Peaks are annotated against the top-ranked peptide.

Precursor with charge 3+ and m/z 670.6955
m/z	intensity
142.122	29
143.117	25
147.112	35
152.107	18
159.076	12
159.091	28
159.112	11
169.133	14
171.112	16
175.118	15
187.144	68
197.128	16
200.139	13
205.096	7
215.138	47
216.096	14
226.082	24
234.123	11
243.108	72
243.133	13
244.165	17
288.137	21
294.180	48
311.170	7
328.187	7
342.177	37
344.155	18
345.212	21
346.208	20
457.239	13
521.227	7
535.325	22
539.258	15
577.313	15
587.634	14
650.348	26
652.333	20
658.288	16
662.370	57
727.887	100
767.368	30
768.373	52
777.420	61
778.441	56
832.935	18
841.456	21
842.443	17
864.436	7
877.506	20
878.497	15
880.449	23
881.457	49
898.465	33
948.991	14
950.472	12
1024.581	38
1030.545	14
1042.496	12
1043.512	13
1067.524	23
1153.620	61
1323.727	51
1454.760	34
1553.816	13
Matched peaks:
143.117 → int(GI-CO)
147.112 → y1
171.112 → int(GI)
187.144 → a2
197.128 → b2-H2O
215.138 → b2
216.096 → int(TN)
243.108 → int(NQ)
243.133 → int(IE)
288.137 → int(VMG)
294.180 → y2
311.170 → b3-H2O
342.177 → int(NQV)
344.155 → int(TNQ)
457.239 → b4
535.325 → y4
577.313 → y9^2+
650.348 → y5
662.370 → y11^2+
727.887 → y12^2+
777.420 → y13^2+
778.441 → y6
832.935 → y14-NH3^2+
841.456 → y14^2+
877.506 → y7
898.465 → y15^2+
948.991 → y16^2+
1024.581 → y8
1153.620 → y9
1323.727 → y11
1454.760 → y12
1553.816 → y13
Sequence: LTNQVMGIEFVKDQIFK 99%
Theoretical neutral mass: 2009.0656 Da | Error: -0.5 ppm | Share of listed intensity explained: 65% | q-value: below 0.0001 | Protein: Trifunctional enzyme subunit alpha, mitochondrial (A0A7M7GF85) | Protein positions: 270-286 | Neutral mass: 2009.065 Da | Residues the ladder does not order: G7-I8, Q14-I15

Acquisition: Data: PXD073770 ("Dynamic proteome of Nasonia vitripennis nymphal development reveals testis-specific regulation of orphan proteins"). The sample derives from Nasonia vitripennis. Proteolysis: trypsin. Instrument for these spectra: Q Exactive HF.